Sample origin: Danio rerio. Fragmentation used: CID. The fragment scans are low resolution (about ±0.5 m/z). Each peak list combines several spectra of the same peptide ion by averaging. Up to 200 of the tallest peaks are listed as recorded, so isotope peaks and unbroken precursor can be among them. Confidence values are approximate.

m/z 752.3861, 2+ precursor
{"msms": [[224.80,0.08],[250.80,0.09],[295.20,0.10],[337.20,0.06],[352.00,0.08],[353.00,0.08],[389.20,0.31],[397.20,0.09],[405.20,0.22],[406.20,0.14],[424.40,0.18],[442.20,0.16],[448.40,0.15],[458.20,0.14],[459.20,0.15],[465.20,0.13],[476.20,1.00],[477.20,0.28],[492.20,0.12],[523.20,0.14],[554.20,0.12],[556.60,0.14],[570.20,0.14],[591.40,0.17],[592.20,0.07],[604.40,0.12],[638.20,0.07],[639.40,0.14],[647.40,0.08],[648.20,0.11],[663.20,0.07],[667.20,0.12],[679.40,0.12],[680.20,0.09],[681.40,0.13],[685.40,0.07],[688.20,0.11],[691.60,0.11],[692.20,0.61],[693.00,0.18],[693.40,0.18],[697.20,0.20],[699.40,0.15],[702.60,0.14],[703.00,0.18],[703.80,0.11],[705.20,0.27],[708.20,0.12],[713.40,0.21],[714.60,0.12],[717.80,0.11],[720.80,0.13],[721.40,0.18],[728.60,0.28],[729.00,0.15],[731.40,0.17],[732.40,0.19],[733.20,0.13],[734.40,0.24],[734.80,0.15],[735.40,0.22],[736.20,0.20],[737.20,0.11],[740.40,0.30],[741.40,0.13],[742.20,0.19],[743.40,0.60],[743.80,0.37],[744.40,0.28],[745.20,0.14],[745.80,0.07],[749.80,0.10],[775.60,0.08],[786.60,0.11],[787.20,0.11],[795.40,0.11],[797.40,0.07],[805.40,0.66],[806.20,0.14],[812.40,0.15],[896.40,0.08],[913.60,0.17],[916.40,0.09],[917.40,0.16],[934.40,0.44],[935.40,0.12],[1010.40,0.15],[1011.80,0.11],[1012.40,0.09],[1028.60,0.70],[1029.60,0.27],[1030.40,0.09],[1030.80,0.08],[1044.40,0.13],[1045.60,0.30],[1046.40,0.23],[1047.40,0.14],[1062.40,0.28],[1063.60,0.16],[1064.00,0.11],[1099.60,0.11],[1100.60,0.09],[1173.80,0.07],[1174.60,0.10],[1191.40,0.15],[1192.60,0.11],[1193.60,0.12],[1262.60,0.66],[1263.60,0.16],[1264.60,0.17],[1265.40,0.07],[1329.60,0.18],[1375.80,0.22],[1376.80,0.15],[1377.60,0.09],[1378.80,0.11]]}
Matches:
#1 KLAEQELTDATER [99%]
Formula: C62H106N18O25; Intensity explained: 42%; Stretches of unproven order: T11-E12
Marked peaks: 295.20 -> b3-H2O | 405.20 -> y3 | 442.20 -> b4 | 458.20 -> y4-H2O | 476.20 -> y4 | 477.20 -> y4 isotope | 570.20 -> b5 | 591.40 -> y5 | 692.20 -> y6 | 699.40 -> b6 | 743.40 -> precursor-H2O++ | 795.40 -> b7-NH3 | 805.40 -> y7 | 812.40 -> b7 | 916.40 -> y8-H2O | 917.40 -> y8-NH3 | 934.40 -> y8 | 935.40 -> y8 isotope | 1028.60 -> b9 | 1029.60 -> b9 isotope | 1062.40 -> y9 | 1063.60 -> y9 isotope | 1099.60 -> b10 | 1100.60 -> b10 isotope | 1191.40 -> y10 | 1192.60 -> y10 isotope | 1262.60 -> y11 | 1263.60 -> y11 isotope | 1329.60 -> b12 | 1375.80 -> y12 | 1376.80 -> y12 isotope